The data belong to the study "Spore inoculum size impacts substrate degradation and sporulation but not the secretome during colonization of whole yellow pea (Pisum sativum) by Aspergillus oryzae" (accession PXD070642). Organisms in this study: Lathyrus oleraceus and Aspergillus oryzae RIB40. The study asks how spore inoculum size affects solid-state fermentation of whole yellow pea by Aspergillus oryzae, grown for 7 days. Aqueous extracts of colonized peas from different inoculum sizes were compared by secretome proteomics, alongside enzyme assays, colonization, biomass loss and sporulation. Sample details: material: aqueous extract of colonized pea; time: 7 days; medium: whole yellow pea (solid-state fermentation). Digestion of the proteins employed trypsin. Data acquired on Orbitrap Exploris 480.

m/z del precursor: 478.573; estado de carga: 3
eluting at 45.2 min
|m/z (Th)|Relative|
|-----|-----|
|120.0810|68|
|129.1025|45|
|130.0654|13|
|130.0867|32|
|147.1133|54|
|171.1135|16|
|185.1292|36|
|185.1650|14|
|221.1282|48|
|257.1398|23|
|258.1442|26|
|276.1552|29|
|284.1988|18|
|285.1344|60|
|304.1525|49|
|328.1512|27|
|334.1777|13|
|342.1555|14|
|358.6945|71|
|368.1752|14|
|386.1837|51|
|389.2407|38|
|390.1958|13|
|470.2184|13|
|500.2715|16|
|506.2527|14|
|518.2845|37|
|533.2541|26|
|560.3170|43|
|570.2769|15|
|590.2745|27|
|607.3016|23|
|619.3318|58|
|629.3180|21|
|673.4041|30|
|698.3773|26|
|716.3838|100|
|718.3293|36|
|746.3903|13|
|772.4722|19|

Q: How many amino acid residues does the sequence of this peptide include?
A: Residue count: 12.

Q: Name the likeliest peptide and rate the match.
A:
#1 TFHFGQPTELEK | high

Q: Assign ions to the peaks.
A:
* 147.1133 = y1
* 276.1552 = y2
* 389.2407 = y3
* 518.2845 = y4
* 619.3318 = y5
* 716.3838 = y6
* 358.6945 = y6++
* 386.1837 = b3
* 533.2541 = b4
* 590.2745 = b5
* 718.3293 = b6
* 129.1025 = y1-H2O
* 130.0867 = y1-NH3
* 258.1442 = y2-H2O
* 500.2715 = y4-H2O
* 698.3773 = y6-H2O
* 368.1752 = b3-H2O
* 221.1282 = a2
* 257.1398 = FH-CO internal
* 285.1344 = FH internal
* 328.1512 = PTE internal
* 342.1555 = HFG internal
* 470.2184 = HFGQ internal
* 570.2769 = PTELE internal
* 120.0810 = F immonium

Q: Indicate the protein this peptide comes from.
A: Probable Xaa-Pro aminopeptidase P (ampp, Q2U7S5, Aspergillus oryzae), residues 464 to 475.